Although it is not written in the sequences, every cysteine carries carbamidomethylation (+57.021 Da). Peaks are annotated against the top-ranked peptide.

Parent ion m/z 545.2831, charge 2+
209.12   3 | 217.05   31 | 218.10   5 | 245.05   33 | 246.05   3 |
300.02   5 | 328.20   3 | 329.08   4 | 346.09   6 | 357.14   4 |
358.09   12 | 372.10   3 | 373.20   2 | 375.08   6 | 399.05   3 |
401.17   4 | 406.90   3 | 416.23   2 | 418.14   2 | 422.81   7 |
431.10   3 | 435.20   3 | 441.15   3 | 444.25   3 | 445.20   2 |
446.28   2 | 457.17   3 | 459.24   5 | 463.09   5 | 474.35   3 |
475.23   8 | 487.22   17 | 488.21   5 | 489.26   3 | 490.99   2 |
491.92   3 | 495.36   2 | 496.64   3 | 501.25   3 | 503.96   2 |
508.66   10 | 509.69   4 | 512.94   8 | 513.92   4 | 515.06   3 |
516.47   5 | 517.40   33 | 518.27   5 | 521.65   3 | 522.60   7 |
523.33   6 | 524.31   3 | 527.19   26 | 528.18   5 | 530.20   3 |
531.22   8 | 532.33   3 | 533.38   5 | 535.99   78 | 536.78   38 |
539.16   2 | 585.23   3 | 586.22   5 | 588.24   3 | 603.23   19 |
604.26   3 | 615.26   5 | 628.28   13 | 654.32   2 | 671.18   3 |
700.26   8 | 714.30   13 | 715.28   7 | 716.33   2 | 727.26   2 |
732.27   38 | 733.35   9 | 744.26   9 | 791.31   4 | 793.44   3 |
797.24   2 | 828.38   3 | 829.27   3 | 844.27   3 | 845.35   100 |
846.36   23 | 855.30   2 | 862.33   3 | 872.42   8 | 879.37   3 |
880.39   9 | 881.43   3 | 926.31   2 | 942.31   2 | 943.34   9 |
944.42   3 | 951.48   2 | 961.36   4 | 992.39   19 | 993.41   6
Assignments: 218.10: y2 +AK | 346.09: y3 +Q | 475.23: y4 +E | 603.23: y5 +Q | 732.27: y6 +E | 845.35: y7 +L | 992.39: y8 +F | 245.05: b2 +PF | 358.09: b3 +L | 487.22: b4 +E | 615.26: b5 +Q | 744.26: b6 +E | 872.42: b7 +Q | 943.34: b8 +A | 329.08: y3-17 | 457.17: y4-18 | 585.23: y5-18 | 586.22: y5-17 | 714.30: y6-18 | 828.38: y7-17 | 727.26: b6-17 | 855.30: b7-17 | 926.31: b8-17 | 217.05: a2 | 535.99: prec-18^2 | 488.21: b4 isotope | 604.26: y5 isotope | 733.35: y6 isotope | 846.36: y7 isotope | 944.42: b8 isotope | 993.41: y8 isotope
Proposed peptide: PFLEQEQAK
Est. probability: 0.99
Elemental formula: C49H76N12O16 | Matched intensity: 58% | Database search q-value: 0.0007 | Peptide ends: one end was not made by the enzyme | Order not shown by the fragments: none

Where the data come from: Sample details: run type: standard; material: synthetic tryptic peptide pool. MS/MS on Orbitrap Fusion ETD, fragmentation by CID. Fragment m/z values are accurate only to about 0.5. No biological sample was used; the peptides were synthesised.